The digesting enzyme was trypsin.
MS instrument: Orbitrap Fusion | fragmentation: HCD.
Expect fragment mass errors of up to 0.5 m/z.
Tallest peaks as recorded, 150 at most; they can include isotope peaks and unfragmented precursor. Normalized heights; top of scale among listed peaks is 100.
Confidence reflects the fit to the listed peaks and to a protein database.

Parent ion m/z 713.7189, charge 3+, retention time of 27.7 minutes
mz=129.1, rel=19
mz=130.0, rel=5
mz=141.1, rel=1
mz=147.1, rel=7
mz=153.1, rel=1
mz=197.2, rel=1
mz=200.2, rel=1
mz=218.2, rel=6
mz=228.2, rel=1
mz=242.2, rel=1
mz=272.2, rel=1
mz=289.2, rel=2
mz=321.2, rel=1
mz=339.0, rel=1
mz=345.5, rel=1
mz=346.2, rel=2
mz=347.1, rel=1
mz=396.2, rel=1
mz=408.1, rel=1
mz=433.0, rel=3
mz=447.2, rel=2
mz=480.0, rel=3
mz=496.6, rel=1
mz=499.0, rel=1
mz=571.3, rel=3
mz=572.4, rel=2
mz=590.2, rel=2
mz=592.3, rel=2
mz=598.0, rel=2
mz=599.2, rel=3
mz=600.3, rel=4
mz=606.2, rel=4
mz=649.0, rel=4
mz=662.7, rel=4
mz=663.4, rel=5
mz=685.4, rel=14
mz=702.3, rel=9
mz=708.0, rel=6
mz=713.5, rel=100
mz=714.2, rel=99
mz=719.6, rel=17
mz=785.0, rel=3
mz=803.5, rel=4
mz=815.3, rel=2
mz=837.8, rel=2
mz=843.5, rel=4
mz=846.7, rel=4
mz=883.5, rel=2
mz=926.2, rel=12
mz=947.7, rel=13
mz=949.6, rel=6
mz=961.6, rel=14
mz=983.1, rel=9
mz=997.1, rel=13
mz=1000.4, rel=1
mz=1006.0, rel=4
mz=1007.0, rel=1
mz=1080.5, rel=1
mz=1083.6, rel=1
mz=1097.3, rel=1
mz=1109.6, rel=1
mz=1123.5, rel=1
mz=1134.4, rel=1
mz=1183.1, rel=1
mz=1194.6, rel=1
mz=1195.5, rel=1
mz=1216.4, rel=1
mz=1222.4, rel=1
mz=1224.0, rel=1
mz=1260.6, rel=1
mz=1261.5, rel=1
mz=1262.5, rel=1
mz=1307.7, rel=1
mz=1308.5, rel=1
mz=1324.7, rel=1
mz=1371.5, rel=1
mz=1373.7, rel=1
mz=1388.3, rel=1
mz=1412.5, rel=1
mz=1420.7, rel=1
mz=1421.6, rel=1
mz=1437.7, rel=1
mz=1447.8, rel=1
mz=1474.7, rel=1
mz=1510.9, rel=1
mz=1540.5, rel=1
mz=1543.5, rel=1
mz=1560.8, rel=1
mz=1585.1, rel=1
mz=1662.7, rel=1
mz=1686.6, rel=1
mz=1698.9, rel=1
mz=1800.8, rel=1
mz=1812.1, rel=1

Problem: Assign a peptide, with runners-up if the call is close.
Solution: LWRDGRGAGQNIIPASTGAAK
Conf.: 0.99

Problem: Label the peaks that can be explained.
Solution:
129.1 y1-H2O
147.1 y1
200.2 y2-H2O
218.2 y2
289.2 y3
346.2 y4
408.1 y9 2+
447.2 y5
480.0 b13 3+
571.3 b4
600.3 a5
606.2 b11 2+
662.7 b12 2+
685.4 y8-NH3
702.3 y8
708.0 precursor-H2O 3+
719.6 b13 2+
785.0 y17 2+
803.5 b15 2+
815.3 y9
837.8 b16-H2O 2+
846.7 b16 2+
926.2 b18 2+
961.6 b19 2+
997.1 b20 2+
1080.5 b10-NH3
1194.6 b11-NH3
1195.5 b11-NH3 isotope
1307.7 b12-NH3
1324.7 b12
1420.7 b13-NH3
1437.7 b13

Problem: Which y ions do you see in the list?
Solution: y1, y2, y3, y4, y5, y8, y9 and y17.

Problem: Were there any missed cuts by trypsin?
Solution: 2 (after R3 and R6).

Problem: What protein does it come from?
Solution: Glyceraldehyde-3-phosphate dehydrogenase (gapdh, P51469), residues 193 to 213 (other genes whose proteins hold it: 2).